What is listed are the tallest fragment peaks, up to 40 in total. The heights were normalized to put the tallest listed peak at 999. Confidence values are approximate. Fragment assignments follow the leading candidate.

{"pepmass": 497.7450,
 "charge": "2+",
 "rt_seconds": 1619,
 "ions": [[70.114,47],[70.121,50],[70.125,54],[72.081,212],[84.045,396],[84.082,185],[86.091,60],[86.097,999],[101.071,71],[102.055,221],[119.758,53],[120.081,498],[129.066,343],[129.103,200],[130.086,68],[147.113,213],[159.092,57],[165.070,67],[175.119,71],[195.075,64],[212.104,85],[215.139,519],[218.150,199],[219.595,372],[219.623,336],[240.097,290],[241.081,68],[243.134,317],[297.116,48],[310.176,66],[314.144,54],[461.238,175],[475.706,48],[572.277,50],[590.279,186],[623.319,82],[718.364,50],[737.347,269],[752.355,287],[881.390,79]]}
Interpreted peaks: y(1) (147.113), y(2) (310.176), y(5) (623.319), y(6) (752.355), y(7) (881.390), b(2) (243.134), y(1)-H2O (129.103), y(1)-NH3 (130.086), a(2) (215.139), int. GQQ (314.144), imm. E-H2O (84.045), imm. K-NH3 (84.082), imm. L/I (86.097), imm. Q (101.071), imm. E (102.055)
Match: LEEGQQYK (very strong, 99%)
Molecular formula: C43H67N11O16 | Mass error: -1.3 ppm | Intensity explained: 50% | Cleavages seen: 5 of 7 | From protein: Bent, isoform F (bt, D1YSG0) | Location: 3462-3469 | Neutral mass: 993.475 Da

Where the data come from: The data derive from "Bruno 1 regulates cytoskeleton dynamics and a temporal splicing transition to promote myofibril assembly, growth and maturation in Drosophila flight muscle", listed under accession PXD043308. Sample: Drosophila melanogaster. Experimental condition: material: flight muscle. Protease used: trypsin. Fragmentation was carried out by HCD, with Q Exactive HF as the instrument.